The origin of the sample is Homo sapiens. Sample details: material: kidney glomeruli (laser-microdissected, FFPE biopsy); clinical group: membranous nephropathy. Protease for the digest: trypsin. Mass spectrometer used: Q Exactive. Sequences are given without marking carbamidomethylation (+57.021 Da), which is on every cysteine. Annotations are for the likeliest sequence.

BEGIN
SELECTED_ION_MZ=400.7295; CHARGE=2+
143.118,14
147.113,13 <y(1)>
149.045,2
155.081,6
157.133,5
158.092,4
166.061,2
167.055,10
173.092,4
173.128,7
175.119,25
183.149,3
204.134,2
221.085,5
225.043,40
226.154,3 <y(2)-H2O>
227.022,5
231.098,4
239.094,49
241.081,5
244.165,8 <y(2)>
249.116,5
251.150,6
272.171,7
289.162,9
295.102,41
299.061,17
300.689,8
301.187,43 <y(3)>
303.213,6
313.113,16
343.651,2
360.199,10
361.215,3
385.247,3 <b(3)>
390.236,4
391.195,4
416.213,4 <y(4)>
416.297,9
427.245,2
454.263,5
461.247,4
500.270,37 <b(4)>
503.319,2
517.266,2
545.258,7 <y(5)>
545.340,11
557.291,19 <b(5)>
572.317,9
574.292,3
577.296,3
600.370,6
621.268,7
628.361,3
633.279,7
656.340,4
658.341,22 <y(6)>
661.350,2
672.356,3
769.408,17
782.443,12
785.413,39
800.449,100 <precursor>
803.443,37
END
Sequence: K[+14.0157]LEDGPK
Est. probability: 90%
Formula: C35H61N9O12
Calculated monoisotopic mass: 799.4440 Da
Intensity explained: 33%
Order not shown by the fragments: none